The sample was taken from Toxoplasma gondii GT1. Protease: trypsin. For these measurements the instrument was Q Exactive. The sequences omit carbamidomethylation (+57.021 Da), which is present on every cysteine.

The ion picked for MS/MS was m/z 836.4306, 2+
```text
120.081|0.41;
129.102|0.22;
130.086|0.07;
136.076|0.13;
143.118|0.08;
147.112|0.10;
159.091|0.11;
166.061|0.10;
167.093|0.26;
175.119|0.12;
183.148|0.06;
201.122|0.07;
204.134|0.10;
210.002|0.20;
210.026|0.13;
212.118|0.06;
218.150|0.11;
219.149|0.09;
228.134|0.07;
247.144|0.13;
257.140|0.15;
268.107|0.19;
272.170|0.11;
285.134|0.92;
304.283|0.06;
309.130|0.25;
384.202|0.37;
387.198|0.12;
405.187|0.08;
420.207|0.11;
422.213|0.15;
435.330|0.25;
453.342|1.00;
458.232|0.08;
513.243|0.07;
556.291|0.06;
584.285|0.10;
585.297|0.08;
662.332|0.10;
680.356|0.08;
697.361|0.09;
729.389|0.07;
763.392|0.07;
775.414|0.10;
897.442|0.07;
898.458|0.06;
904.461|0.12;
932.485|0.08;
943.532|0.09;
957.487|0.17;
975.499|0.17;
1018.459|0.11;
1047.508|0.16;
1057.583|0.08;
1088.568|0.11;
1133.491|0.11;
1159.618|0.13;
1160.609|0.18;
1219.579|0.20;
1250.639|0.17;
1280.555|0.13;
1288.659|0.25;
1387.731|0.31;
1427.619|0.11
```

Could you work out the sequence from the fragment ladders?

Neutral precursor mass: 1670.847 Da, from m/z 836.4306 at charge 2+.

We read the y series from the C-terminus, starting from water plus a proton (19.018):
y1 147.112: +128.094 = K
y2 218.150: +71.038 = A
y4 420.207: +202.057 = perhaps D + S (order unknown)
y6 662.332: +242.125 = perhaps E + L/I, or K + N (order unknown)
y7 775.414: +113.082 = L/I
y8 904.461: +129.047 = E
y9 975.499: +71.038 = A
y10 1088.568: +113.069 = L/I
y11 1159.618: +71.050 = A
y12 1288.659: +129.041 = E
y13 1387.731: +99.072 = V
What remains between the final y ion and the whole peptide (MH+)? 284.12 = perhaps F + H (order unknown)

Stepping through the b ions from the N-terminus, beginning from a proton (1.007):
b2 285.134: +284.127 = perhaps F + H (order unknown)
b3 384.202: +99.068 = V
b4 513.243: +129.041 = E
b5 584.285: +71.042 = A
b6 697.361: +113.076 = L/I
b8 897.442: +200.081 = perhaps A + E (order unknown)

Result: <gap 284.127>VEALAEL<gap 242.125><gap 202.057>AK, incomplete where a mass is shown. L = Leu or Ile.

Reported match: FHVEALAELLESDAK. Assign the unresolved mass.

Gap 284.127 -> FH (284.127)
Gap 242.125 -> LE (242.127)
Gap 202.057 -> SD (202.059)
Total: 1670.852 Da calculated, 1670.847 Da from the precursor.

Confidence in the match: near certain
Fragment matches: 285.134 (b2); 120.081 (F immonium); 384.202 (b3); 1387.731 (y13); 1288.659 (y12); 129.102 (y1-H2O); 975.499 (y9); 957.487 (y9-H2O); 257.140 (a2); 1159.618 (y11); 904.461 (y8); 1088.568 (y10); 218.150 (y2); 420.207 (y4); 775.414 (y7); 662.332 (y6); 147.112 (y1); 584.285 (b5); 697.361 (b6); 201.122 (y2-NH3); 513.243 (b4); 130.086 (y1-NH3); 897.442 (b8)
Probable co-eluting peptide: VFFFDCEGTLAPDR [z=2] - 175.119 (y1); 247.144 (b2); 387.198 (y3); 458.232 (y4); 729.389 (y7); 1018.459 (y9); 1133.491 (y10); 1280.555 (y11); 1427.619 (y12)